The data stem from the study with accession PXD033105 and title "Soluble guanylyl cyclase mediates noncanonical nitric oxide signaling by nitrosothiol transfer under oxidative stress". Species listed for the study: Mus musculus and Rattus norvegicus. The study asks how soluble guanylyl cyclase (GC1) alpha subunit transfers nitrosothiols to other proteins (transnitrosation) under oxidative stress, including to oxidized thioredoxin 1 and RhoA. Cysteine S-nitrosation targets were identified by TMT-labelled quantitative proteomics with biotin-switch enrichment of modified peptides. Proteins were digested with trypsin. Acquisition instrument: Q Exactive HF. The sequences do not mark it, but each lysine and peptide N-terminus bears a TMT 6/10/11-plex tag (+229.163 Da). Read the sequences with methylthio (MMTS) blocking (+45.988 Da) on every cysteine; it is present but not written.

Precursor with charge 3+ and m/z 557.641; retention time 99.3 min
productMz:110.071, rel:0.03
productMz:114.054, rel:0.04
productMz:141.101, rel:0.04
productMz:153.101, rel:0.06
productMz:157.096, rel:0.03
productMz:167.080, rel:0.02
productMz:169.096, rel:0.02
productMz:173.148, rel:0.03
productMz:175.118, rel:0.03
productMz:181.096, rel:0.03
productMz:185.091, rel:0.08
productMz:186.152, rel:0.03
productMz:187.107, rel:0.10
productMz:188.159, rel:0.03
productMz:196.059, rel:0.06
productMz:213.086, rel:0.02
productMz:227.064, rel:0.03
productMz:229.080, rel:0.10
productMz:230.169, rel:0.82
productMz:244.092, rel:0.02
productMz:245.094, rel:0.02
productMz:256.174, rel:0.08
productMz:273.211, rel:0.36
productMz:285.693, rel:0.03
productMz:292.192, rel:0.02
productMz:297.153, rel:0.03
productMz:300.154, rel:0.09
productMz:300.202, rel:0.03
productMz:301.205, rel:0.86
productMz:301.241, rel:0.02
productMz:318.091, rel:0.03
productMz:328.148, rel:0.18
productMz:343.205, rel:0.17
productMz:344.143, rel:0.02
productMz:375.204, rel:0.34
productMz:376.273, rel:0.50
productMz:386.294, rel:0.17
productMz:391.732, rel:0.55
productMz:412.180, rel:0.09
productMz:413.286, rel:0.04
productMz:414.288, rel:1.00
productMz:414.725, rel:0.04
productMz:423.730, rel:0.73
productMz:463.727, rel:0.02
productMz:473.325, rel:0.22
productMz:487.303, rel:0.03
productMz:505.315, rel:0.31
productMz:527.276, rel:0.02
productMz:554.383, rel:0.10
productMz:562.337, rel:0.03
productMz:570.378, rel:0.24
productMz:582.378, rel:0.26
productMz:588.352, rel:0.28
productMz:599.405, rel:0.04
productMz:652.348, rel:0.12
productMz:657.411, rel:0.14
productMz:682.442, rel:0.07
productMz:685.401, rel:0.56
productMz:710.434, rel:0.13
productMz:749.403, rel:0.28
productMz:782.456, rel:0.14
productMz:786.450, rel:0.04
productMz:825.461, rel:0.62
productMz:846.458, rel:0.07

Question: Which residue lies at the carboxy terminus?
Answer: That is lysine (K).

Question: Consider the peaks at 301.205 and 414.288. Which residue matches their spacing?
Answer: Delta = 113.083; match: leucine or isoleucine (L/I) (residue mass 113.084).

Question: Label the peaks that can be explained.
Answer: {"PA-CO internal": 141.101, "PA internal": 169.096, "DP-CO internal": 185.091, "DP internal": 213.086, "cleaved tag": 230.169, "QD internal": 244.092, "PM[Oxidation] internal": 245.094, "a1": 273.211, "PAQ internal": 297.153, "b1": 301.205, "y4-CH4SO²⁺": 343.205, "y4²⁺": 375.204, "y1": 376.273, "a2": 386.294, "y5-CH4SO²⁺": 391.732, "PAQD internal": 412.180, "b2": 414.288, "y5-H2O²⁺": 414.725, "y5²⁺": 423.730, "y2-H2O": 487.303, "y2": 505.315, "a4": 554.383, "b4": 582.378, "y3-CH4SO": 588.352, "y3": 652.348, "a5": 682.442, "y4-CH4SO": 685.401, "b5": 710.434, "y4": 749.403, "y5-CH4SO": 782.456, "b6": 825.461, "y5": 846.458}

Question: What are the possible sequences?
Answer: ALPAQDPPM[Oxidation]EK
Probability: 0.99

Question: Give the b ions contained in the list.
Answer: b1, b2, b4, b5 and b6.